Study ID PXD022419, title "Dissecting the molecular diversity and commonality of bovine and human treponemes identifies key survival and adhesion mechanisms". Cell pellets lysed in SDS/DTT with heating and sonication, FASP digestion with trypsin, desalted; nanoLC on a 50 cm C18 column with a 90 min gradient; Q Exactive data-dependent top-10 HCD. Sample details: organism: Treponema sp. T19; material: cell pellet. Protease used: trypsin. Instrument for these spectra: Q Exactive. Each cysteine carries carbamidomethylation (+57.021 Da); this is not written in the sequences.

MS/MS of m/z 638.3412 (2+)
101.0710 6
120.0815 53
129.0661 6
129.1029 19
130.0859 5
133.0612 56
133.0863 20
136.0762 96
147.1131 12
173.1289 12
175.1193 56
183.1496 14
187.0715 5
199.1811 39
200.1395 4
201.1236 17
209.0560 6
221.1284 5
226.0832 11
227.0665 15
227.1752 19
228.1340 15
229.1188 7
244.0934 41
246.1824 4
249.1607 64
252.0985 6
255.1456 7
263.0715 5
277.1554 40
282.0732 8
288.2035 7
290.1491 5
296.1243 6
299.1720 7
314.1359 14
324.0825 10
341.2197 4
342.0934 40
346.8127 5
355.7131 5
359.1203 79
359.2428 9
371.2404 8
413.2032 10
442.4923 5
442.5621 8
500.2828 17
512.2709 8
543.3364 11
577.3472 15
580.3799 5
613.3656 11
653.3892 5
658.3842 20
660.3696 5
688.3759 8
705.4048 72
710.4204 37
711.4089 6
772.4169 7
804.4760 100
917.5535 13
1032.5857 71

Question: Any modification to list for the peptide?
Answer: No, there is none to report.

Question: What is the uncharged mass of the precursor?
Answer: 1274.668 Da, i.e. (m/z − 1.00728) × 2.

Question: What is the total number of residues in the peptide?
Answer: Its length is 11 residues.

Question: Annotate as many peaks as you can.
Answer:
101.0710,Imm-Q
120.0815,Imm-F
175.1193,y(1)
200.1395,int. VQ-CO
201.1236,int. DI-CO
226.0832,b(2)-H2O
227.0665,b(2)-NH3
228.1340,int. VQ
229.1188,int. DI
244.0934,b(2)
288.2035,y(2)
290.1491,int. AFA
299.1720,int. VQA
341.2197,int. IVQ
342.0934,b(3)-NH3
359.1203,b(3)
359.2428,y(3)
577.3472,y(5)
688.3759,y(6)-NH3
705.4048,y(6)
804.4760,y(7)
917.5535,y(8)
1032.5857,y(9)

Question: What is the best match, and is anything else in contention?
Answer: DQDIVQAFALR [confident]

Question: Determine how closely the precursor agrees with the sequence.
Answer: We calculate m/z 638.3382, so the error is +4.7 ppm.

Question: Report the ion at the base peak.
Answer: The signal at m/z 804.4760 corresponds to y(7), namely the last 7 residues (VQAFALR), charge 1+.

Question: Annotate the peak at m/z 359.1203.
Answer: You are looking at b(3) at m/z 359.1203, which corresponds to the first 3 residues (DQD), charge 1+.

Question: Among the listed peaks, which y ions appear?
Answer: y1, y2, y3, y5, y6, y7, y8 and y9.